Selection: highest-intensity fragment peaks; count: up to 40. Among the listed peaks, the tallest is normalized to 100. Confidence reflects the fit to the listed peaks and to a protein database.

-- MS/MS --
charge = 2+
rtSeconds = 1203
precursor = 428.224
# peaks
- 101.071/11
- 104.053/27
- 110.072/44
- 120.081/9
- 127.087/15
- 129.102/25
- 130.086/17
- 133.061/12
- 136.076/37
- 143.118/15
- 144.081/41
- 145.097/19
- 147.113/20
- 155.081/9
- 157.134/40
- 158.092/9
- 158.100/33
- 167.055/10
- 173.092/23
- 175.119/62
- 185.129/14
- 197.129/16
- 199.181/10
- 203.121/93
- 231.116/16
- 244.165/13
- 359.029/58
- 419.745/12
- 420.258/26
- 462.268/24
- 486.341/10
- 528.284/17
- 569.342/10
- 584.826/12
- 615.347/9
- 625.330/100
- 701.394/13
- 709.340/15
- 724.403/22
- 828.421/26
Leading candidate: MVYTSVR (prob. 98%)
Modifications: none
Theoretical neutral mass: 854.4320 Da
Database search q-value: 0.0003
Protein match: ESX-5 secretion system protein EccC5 (eccC5, P9WNA5)
Taxon: Mycobacterium tuberculosis
Peak assignments:
ion	m/z
y1	175.119
y4	462.268
y5	625.330
y6	724.403
b2	231.116
y1-NH3	158.092
a2	203.121
imm(M)	104.053
imm(Y)	136.076

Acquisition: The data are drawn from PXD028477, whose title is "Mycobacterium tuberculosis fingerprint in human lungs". The study's record names Homo sapiens and Mycobacterium tuberculosis H37Rv. Conditions of this sample: material: exhaled breath condensate; extract: total protein, trypsin digest. The peptides come from proteins digested with trypsin. The instrument was Q Exactive HF-X.